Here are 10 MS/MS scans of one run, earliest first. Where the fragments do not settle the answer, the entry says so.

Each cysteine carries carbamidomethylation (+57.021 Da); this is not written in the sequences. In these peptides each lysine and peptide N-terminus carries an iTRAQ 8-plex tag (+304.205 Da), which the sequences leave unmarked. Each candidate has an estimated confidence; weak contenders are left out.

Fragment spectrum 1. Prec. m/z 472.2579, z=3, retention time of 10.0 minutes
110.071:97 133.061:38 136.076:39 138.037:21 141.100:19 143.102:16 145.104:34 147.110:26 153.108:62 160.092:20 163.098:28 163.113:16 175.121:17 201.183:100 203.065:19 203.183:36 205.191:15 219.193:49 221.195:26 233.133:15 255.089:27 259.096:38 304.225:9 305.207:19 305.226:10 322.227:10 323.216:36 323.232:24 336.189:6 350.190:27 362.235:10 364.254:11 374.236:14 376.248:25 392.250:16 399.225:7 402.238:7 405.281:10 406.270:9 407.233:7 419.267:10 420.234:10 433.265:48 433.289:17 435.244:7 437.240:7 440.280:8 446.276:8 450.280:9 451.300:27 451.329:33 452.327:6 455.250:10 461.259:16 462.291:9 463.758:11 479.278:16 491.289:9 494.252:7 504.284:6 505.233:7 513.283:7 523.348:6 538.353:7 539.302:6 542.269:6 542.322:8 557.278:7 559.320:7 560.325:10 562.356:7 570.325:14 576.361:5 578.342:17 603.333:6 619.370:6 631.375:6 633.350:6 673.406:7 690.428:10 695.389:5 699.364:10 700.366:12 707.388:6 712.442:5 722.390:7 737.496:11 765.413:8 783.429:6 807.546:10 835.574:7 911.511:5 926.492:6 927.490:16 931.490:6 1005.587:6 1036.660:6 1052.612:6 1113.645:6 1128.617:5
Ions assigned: imm H 110.071, y_1 133.061, y_2-NH3 203.065, tag ion 305.207, b_3(2+) 350.190, a_1 405.281, b_1 433.265, b_5(2+) 463.758, b_6-H2O(2+) 504.284, b_6(2+) 513.283, a_2 542.322, b_2 570.325, b_9-NH3(2+) 633.350, b_3 699.364, b_5 926.492
Possible identities:
- QHEINVGISN [98%]

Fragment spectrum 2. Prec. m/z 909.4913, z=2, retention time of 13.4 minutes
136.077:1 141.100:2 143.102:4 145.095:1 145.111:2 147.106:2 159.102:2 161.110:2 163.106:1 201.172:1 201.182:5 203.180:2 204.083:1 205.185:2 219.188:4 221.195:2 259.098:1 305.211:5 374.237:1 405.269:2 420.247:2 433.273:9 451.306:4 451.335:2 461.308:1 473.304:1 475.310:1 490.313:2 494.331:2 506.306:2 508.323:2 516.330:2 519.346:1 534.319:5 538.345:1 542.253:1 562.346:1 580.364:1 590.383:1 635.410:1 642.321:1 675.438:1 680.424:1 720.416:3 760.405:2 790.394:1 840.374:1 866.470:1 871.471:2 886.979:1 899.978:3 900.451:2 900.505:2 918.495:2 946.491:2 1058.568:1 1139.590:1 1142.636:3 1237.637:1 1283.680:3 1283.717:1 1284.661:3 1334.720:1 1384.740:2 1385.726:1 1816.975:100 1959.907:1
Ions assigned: imm Y 136.077, tag ion 305.211, a_1 405.269, b_1 433.273, b_2 534.319, y_2-H2O 562.346, y_2 580.364, y_7(2+) 642.321, b_4 760.405, y_4 871.471, prec-H2O(2+) 899.978, a_5 918.495, b_5 946.491, b_7 1237.637, y_7 1283.680, prec 1816.975
Possible identities:
- QTPEWYQEK via the M+1 peak [35%]

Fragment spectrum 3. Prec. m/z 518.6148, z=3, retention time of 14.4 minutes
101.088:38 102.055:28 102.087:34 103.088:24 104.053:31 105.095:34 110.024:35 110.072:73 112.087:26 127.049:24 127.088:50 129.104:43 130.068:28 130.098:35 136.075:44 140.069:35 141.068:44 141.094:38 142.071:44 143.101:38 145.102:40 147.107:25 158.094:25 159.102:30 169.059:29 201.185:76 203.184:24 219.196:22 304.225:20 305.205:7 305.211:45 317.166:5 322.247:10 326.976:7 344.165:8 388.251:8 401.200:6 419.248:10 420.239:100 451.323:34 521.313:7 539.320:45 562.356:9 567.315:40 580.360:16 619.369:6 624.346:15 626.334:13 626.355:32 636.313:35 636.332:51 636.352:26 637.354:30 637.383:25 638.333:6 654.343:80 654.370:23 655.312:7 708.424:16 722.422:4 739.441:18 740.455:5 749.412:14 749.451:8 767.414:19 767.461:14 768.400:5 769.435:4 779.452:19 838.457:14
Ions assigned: imm E 102.055, imm Y 136.075, tag ion 305.211, b_1 420.239, y_1 451.323, a_2 539.320, y_2-H2O 562.356, b_2 567.315, y_2 580.360, y_3-H2O 619.369, y_3 637.383, b_3 638.333
Possible identities:
- DFAYDGEK via the M+1 peak [98%]

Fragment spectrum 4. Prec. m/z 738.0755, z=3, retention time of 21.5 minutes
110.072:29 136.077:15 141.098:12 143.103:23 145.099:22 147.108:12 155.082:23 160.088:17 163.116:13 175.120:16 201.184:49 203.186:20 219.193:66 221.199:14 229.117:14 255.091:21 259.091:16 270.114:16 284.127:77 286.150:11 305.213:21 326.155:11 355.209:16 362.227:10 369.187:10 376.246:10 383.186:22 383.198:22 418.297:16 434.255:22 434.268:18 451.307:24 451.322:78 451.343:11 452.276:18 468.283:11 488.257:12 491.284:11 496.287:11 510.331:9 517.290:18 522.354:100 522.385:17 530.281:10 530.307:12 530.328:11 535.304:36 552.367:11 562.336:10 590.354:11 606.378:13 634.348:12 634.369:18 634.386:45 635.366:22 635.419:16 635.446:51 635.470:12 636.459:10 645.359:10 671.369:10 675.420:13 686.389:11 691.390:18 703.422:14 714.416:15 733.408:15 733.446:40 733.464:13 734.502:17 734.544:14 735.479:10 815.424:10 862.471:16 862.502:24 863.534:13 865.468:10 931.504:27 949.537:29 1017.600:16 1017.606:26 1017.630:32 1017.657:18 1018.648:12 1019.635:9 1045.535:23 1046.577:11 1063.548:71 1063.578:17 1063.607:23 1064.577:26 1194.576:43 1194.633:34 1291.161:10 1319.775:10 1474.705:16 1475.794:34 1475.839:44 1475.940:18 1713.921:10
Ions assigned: tag ion 305.213, b_1 434.255, y_1 451.322, y_6-NH3(2+) 452.276, b_2-H2O 517.290, y_2 522.354, b_2 535.304, a_3 606.378, b_3 634.369, b_3 isotope 635.366, y_3 635.446, b_4 733.446, y_4 734.502, b_5 862.471, y_5 863.534, b_6-H2O 931.504, y_7 1017.630, b_7-H2O 1045.535, b_7 1063.548, b_8 1194.576
Possible identities:
- ETVVESNMPGEVIAK via the M+1 peak [99%]

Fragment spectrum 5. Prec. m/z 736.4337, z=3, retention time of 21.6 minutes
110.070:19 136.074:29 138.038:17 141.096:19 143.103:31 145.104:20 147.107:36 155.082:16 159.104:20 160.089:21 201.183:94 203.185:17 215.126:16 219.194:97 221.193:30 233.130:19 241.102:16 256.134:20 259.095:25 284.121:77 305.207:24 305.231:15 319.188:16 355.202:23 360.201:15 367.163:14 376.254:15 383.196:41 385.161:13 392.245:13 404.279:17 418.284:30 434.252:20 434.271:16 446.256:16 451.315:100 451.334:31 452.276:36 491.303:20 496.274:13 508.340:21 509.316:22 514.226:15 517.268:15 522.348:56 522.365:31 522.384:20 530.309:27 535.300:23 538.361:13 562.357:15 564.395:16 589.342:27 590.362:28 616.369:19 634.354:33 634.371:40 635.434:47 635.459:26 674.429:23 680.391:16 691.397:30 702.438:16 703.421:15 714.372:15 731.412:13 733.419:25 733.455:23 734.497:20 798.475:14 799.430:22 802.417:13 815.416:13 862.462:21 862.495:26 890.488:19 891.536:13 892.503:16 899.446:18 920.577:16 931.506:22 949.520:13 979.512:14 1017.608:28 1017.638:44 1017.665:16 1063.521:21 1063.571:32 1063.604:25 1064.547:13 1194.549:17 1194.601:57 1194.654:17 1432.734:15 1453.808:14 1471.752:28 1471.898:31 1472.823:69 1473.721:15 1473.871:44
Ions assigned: imm Y 136.074, b_1 392.245, y_1 451.315, y_2 564.395, y_9(2+) 590.362, y_3 635.434, y_4 734.497, b_11 1472.823
Possible identities:
- SLYPYVTGTSVVALK via the M+1 peak [30%]

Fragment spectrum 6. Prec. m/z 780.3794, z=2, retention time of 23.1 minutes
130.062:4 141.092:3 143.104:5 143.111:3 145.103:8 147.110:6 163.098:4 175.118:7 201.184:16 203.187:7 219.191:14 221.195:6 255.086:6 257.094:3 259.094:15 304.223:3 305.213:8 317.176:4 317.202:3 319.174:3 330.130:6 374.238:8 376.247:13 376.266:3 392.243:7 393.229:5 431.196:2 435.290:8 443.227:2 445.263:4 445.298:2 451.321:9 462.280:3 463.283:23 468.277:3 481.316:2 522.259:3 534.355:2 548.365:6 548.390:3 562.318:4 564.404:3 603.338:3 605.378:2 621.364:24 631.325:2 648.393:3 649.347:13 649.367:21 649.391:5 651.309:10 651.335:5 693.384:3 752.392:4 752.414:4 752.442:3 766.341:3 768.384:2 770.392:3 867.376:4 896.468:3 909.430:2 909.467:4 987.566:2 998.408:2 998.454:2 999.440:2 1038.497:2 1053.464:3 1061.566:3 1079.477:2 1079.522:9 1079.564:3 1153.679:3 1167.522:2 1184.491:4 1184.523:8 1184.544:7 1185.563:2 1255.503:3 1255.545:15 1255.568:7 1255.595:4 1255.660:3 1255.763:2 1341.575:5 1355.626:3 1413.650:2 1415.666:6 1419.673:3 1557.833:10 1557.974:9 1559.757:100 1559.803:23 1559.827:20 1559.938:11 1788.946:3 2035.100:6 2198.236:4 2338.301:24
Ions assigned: y_1 175.118, tag ion 305.213, b_1 376.247, y_3 393.229, y_4 522.259, b_2 562.318, y_5 651.309, y_6 766.341, y_7 867.376, b_5 909.430, y_8 998.408, b_6 1038.497, b_7 1167.522, y_9 1184.491
Possible identities:
- AWMTDEEFAR [90%]

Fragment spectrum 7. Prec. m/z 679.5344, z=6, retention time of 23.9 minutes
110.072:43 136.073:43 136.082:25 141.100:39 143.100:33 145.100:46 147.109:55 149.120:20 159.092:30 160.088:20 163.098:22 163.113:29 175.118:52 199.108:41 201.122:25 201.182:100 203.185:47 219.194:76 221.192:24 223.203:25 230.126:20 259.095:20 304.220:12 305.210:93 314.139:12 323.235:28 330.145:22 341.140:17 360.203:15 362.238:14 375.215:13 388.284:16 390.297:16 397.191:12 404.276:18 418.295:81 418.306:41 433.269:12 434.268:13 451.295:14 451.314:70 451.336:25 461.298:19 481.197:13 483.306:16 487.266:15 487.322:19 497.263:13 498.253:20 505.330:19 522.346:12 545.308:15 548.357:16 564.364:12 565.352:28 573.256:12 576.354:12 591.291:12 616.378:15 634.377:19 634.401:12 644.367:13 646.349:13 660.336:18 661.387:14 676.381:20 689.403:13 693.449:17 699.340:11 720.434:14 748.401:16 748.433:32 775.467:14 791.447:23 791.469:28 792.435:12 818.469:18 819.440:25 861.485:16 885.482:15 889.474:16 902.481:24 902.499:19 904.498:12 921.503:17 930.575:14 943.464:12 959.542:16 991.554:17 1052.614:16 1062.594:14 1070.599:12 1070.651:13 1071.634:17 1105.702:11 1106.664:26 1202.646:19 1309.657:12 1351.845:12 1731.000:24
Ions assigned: tag ion 305.210, a_1 390.297, b_1 418.295, y_1 451.314, y_6-H2O(2+) 487.266, b_2-H2O 487.322, b_2 505.330, y_2 565.352, b_3 634.377, y_3-H2O 676.381, b_4 748.401, y_4 791.447, b_5 819.440, b_6-H2O 902.481, b_7 991.554, b_8 1062.594, b_10-H2O 1202.646
Possible identities:
- LSENATAAASIEVENKPSETSAIASAEPENK via the M+1 peak [55%]
- LSENATAAASIEVEN[Deamidated]KPSETSAIASAEPENK [5%]

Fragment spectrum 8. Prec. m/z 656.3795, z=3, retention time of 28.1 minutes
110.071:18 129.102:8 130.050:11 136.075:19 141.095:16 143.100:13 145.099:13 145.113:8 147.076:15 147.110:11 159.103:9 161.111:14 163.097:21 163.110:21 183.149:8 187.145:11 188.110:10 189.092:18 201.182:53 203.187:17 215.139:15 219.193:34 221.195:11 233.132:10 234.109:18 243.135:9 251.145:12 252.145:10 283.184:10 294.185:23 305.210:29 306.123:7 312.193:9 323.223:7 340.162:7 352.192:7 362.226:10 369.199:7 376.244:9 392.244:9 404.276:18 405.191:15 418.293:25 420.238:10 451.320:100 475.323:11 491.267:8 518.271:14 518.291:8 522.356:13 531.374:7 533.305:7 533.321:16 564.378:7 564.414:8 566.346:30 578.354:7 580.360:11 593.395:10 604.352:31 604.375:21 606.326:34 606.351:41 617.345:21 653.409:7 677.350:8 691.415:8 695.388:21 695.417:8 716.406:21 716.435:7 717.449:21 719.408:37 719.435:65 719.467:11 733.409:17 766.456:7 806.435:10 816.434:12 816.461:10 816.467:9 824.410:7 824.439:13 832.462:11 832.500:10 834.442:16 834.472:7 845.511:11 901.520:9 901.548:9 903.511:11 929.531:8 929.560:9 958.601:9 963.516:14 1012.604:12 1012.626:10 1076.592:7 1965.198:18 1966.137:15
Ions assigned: internal PLT 312.193, b_1 392.244, y_1 451.320, y_2 566.346, a_3 578.354, b_3 606.351, y_3 695.388, b_4 719.435, y_4-H2O 806.435, b_5 816.467, y_4 824.439, b_6 929.560, b_7-H2O 1012.604
Possible identities:
- SVDLPLTLEEN[Deamidated]K [99%]

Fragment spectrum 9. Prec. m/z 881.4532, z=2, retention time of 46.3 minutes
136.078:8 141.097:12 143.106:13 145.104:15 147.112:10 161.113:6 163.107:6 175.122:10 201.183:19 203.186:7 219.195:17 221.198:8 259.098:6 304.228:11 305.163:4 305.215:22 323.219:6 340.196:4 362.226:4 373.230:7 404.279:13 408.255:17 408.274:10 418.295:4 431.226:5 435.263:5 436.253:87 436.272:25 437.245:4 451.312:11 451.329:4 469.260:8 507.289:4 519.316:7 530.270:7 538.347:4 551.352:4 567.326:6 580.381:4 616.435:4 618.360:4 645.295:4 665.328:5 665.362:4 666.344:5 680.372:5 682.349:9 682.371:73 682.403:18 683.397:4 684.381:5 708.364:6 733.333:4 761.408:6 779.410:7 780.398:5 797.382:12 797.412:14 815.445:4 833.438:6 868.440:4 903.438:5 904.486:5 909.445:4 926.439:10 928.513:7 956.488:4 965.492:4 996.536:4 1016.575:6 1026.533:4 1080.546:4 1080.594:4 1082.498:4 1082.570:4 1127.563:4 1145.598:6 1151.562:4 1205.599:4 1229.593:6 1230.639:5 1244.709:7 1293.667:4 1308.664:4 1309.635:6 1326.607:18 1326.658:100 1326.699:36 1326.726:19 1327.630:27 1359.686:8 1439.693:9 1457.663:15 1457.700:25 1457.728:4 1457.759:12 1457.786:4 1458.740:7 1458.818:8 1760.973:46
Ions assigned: y_1 175.122, y_2-NH3 305.163, tag ion 305.215, a_1 408.255, b_1 436.253, y_3 469.260, internal PFGVEN[Deamidated] 645.295, y_5-NH3 665.328, b_3 680.372, y_5 682.371, y_6 797.382, y_7 926.439, b_6 965.492, b_7 1080.546, y_10 1229.593, b_9 1293.667, y_11-NH3 1309.635, y_11 1326.658
Possible identities:
- MPFGVEN[Deamidated]NVFFR [99%]

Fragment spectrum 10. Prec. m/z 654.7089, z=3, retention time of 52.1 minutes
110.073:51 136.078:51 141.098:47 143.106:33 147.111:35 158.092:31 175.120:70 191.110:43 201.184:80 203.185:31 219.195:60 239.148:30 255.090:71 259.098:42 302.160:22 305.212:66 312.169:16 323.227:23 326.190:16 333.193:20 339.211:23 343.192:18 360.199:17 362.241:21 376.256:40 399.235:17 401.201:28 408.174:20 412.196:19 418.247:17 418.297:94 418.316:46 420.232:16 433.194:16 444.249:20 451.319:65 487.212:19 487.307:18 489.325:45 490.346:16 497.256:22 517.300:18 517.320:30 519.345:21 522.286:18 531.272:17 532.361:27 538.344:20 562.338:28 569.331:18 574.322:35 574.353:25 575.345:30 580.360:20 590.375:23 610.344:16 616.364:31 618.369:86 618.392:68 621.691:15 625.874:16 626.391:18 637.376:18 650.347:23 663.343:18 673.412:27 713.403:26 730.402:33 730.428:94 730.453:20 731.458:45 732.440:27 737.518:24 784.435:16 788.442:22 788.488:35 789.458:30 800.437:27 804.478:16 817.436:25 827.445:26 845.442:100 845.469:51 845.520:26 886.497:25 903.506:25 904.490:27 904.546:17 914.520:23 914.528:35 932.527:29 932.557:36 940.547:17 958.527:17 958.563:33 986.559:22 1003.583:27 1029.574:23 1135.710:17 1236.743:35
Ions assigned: y_1-NH3 158.092, y_1 175.120, tag ion 305.212, y_3-NH3 399.235, b_1 418.297, y_4 487.307, b_2 489.325, y_5 574.322, a_3 590.375, b_3 618.369, y_6 673.412, y_7-NH3 713.403, y_7 730.428, b_4 731.458, y_8-H2O 827.445, y_8 845.442, b_5 845.520, a_6 904.546, b_6-H2O 914.528, b_6 932.527, y_9 958.527, b_7-NH3 986.559, b_7 1003.583, y_10 1029.574
Possible identities:
- IAELNSAIDGVSAQLR via the M+1 peak [99%]

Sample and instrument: The sample was taken from Arachis hypogaea. Conditions of this sample: run type: fraction series; material: shell; extract: high-pH reversed-phase peptide fraction; itraq channels: mixed treatment conditions. Cleaved with trypsin. Mass spectrometer: TripleTOF 5600.